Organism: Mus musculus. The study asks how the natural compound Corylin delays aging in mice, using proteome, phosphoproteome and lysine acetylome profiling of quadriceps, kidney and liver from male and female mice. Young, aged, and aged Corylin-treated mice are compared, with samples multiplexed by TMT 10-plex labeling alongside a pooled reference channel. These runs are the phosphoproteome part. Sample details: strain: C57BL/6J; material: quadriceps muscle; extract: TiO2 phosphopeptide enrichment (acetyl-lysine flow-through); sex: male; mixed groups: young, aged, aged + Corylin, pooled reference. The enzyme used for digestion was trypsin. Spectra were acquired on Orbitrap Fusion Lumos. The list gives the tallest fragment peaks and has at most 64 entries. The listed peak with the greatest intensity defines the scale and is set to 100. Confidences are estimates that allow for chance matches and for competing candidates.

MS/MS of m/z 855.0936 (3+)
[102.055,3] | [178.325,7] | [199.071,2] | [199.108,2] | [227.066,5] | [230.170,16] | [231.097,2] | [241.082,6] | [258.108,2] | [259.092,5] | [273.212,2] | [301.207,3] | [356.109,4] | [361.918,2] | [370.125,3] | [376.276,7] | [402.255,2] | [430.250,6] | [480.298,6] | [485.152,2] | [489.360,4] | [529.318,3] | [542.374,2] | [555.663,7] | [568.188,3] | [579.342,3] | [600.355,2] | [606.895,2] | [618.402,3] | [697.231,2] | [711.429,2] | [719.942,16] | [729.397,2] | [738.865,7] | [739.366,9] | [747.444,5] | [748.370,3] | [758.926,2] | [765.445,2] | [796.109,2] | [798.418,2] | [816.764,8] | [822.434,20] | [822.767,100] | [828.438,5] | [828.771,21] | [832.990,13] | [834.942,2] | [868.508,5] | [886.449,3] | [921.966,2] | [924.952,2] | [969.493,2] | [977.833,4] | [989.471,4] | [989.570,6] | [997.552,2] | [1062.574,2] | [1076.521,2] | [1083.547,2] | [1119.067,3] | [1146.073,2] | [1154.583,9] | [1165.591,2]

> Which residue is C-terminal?
K = lysine.

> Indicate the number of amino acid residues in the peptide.
16 residues in total.

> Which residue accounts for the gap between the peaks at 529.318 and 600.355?
It works out to 71.037, which fits alanine (A) (residue mass 71.037).

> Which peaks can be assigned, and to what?
- y1 +K(+229.16), 376.276
- y2 +L, 489.360
- y3 +E, 618.402
- y4 +E, 747.444
- y6 +LE, 989.570
- b1 +(+229.16)-A, 301.207
- b2 +E, 430.250
- b3 +V, 529.318
- b4 +A, 600.355
- b5 +E, 729.397
- b6-H3PO4, 798.418
- b10-H3PO4++, 738.865
- a1, 273.212
- a2, 402.255
- precursor-H3PO4+++, 822.434
- imm E, 102.055
- cleaved tag, 230.170
- b10-H3PO4++ 13C, 739.366

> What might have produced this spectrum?
(+229.16)-AEVAES(+79.97)K(+229.16)C(+45.99)GDLEEELK(+229.16) (almost certain)

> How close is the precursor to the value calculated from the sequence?
The mass error is +0.9 ppm, as the calculated m/z is 855.0928.

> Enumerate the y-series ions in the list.
y1, y2, y3, y4 and y6.

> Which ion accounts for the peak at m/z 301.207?
The annotation at m/z 301.207 is b1, which stands for the first residue (A), charge 1+.

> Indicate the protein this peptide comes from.
Tropomyosin beta chain (Tpm2, P58774), residues 183 to 198.